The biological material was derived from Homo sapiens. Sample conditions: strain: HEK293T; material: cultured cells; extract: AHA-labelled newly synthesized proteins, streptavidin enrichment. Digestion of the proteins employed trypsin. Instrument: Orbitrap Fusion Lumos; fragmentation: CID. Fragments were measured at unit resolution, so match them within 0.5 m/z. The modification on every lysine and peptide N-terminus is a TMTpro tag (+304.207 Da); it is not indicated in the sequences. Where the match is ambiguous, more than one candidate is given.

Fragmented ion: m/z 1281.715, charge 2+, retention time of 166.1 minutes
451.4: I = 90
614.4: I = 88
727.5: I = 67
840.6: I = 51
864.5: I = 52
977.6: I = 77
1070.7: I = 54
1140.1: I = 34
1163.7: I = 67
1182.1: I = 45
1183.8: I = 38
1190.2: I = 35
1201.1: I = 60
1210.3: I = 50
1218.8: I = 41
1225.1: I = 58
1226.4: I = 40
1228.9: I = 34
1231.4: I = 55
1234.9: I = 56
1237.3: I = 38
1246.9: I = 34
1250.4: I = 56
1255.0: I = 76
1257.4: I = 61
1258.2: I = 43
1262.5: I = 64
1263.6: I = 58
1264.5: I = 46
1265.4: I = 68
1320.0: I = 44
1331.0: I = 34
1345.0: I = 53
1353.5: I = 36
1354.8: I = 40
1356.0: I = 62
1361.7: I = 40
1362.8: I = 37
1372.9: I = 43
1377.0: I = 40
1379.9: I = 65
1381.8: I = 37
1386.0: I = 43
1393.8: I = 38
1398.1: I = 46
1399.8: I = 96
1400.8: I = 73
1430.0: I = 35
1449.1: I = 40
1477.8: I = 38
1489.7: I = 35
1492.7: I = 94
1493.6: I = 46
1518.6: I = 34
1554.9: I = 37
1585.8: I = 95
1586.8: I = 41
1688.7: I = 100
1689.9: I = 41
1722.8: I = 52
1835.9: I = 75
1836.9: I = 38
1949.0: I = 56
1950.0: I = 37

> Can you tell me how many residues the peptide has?
Peptide length = 16 residues.

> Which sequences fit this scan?
SMNINLWSEITELLYK [very likely, 90%]

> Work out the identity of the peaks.
451.4 (y1) | 614.4 (y2) | 727.5 (y3) | 840.6 (y4) | 864.5 (b5) | 977.6 (b6) | 1070.7 (y6) | 1163.7 (b7) | 1183.8 (y7) | 1361.7 (b9-H2O) | 1362.8 (b9-H2O isotope) | 1399.8 (y9) | 1400.8 (y9 isotope) | 1492.7 (b10) | 1493.6 (b10 isotope) | 1585.8 (y10) | 1586.8 (y10 isotope) | 1722.8 (b12) | 1835.9 (b13) | 1836.9 (b13 isotope) | 1949.0 (b14) | 1950.0 (b14 isotope)

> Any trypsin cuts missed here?
Missed cleavages: none.

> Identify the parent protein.
Leucine-rich PPR motif-containing protein, mitochondrial (LRPPRC, P42704), residues 551 to 566.